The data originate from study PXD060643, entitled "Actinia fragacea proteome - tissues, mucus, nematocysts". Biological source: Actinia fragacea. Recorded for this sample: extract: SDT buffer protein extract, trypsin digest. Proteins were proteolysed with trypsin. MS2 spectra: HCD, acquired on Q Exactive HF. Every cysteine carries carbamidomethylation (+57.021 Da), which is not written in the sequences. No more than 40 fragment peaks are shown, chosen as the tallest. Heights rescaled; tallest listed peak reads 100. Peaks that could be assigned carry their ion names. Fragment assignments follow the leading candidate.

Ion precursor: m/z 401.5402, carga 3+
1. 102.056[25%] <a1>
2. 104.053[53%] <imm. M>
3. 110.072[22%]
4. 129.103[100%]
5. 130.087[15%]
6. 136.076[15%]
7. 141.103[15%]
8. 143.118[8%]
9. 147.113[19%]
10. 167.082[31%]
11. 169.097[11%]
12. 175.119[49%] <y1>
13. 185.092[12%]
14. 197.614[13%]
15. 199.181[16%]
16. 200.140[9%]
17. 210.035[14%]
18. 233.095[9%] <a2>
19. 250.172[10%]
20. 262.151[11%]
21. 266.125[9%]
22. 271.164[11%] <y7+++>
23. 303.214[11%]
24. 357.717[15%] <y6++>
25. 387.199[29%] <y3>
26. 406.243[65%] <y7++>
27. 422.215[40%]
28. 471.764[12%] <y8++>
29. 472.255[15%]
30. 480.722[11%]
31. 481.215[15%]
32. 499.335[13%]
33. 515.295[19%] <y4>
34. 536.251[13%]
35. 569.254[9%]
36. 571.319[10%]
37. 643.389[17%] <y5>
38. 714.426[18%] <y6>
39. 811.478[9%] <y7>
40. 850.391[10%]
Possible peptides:
#1 EMMPAKKPDR (near certain)
Calculated monoisotopic mass: 1201.5947 Da
Mass error: +3.3 ppm
Intensity explained: 41%
Backbone bonds with an ion: 7 of 9
Termini: one end was not made by the enzyme